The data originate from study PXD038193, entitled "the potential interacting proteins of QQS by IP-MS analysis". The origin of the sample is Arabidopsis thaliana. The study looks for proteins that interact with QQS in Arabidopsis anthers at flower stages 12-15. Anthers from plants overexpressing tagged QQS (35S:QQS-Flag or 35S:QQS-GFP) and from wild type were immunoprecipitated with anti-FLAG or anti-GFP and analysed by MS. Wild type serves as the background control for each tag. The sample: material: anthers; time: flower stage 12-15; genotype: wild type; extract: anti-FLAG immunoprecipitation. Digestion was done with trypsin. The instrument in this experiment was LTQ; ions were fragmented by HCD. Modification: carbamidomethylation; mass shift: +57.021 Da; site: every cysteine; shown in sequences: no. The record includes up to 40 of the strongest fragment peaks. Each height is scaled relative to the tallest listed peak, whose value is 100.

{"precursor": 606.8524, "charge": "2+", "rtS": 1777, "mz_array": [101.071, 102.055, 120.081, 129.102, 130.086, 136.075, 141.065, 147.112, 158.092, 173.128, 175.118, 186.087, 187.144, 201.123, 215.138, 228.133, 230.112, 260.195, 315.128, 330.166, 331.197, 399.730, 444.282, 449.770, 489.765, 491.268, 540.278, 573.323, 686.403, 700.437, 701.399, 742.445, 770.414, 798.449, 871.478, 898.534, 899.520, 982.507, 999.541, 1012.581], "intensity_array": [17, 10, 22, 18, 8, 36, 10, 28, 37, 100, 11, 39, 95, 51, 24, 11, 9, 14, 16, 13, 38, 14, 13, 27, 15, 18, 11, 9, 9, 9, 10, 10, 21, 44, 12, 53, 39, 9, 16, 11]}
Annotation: y1 +K (147.112), y2 +L (260.195), y6 (700.437), y8 +PT (898.534), y8^2 (449.770), y9 +N (1012.581), b2 +SL (201.123), y1-H2O (129.102), y1-NH3 (130.086), a2 (173.128), int. PTNNL (540.278)
Potential peptides:
1) SLNPTNNLVLK (secure, 99%)
Modified residues: none; Formula: C53H93N15O17; Monoisotopic mass: 1211.6874 Da; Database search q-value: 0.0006; Neutral mass: 1211.690 Da; Order not shown by the fragments: S1-L2, P4-T5, N6-V9